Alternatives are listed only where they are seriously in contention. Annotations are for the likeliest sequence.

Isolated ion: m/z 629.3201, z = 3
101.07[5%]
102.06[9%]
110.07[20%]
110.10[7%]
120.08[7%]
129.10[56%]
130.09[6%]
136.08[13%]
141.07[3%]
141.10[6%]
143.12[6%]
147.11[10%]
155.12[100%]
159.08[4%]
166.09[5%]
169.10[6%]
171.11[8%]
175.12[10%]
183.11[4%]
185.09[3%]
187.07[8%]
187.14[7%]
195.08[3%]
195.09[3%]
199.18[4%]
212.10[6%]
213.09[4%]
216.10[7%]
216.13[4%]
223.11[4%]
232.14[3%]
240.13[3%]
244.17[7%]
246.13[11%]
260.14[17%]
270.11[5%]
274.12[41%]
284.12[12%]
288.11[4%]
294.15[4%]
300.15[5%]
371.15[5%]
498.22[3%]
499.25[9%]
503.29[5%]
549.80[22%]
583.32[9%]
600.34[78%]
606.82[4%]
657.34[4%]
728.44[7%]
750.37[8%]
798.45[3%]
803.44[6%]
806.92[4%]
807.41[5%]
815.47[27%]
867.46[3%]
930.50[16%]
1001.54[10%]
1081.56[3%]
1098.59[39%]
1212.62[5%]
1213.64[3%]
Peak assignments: 232.14 y2 | 503.29 y5 | 600.34 y6 | 728.44 y7 | 815.47 y8 | 930.50 y9 | 1001.54 y10 | 1098.59 y11 | 549.80 y11^2+ | 1212.62 y12 | 606.82 y12^2+ | 657.34 y13^2+ | 750.37 y15^2+ | 806.92 y16^2+ | 274.12 b2 | 583.32 y6-17 | 798.45 y8-17 | 1081.56 y11-17 | 246.13 a2 | 141.07 internal GT-18 | 141.10 internal PA-28 | 143.12 internal LG-28 | 159.08 internal GT | 169.10 internal PA | 171.11 internal LG | 187.07 internal GE | 212.10 internal NP | 216.10 internal TN | 216.13 internal SK | 284.12 internal PAD | 300.15 internal LGE | 371.15 internal PADS | 499.25 internal PADSK | 102.06 imm E
Possible identities: {"(+43.01)-VMLGETNPADSKPGTIRG": 0.99}
Mods: carbamylation on the N-terminus; Elemental formula: C78H132N24O28S; Calculated monoisotopic mass: 1884.9364 Da; Error: +1.1 ppm; Matched intensity: 54%; Measured neutral mass: 1884.938 Da; Order taken from the database: V1-M2, G4-E5, G14-I16, R17-G18

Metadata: The biological source of the sample is Homo sapiens. Sample details: strain: ZR-75-1; material: cultured breast cancer cells; health: breast carcinoma cell line; method: label-free LC-MS/MS, Q Exactive. Fragmentation = HCD.